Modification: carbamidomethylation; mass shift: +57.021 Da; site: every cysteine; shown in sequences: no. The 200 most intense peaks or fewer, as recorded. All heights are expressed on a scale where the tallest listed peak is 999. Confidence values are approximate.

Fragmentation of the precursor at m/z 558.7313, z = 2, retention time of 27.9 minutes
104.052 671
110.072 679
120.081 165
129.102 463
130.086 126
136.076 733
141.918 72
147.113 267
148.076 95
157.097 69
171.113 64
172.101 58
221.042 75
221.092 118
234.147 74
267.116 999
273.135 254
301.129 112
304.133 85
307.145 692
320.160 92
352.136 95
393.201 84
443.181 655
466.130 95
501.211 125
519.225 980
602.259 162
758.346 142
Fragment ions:
104.05 → imm M
129.10 → y1-18
130.09 → y1-17
136.08 → imm Y
147.11 → y1
157.10 → int. GV
221.09 → int. YG
267.12 → a2
304.13 → int. GVM(ox)
307.15 → y2
320.16 → int. YGV
352.14 → b3
501.21 → y4-18
519.23 → y4
602.26 → y5-64
758.35 → y7-64
Proposed sequence: MYGVM(ox)PDCK
How sure: 0.60
Not ruled out: M(ox)YGVMPDCK - 0.35
These differ only in where the modification sits.
Neutral mass: 1115.448 Da

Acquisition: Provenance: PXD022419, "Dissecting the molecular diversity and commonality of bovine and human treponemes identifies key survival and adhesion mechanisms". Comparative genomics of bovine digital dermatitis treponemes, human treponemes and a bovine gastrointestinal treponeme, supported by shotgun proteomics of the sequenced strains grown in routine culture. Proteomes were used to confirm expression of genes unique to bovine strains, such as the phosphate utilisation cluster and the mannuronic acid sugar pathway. Experimental condition: organism: Treponema pedis; material: cell pellet. The digesting enzyme was trypsin. Acquired on Q Exactive.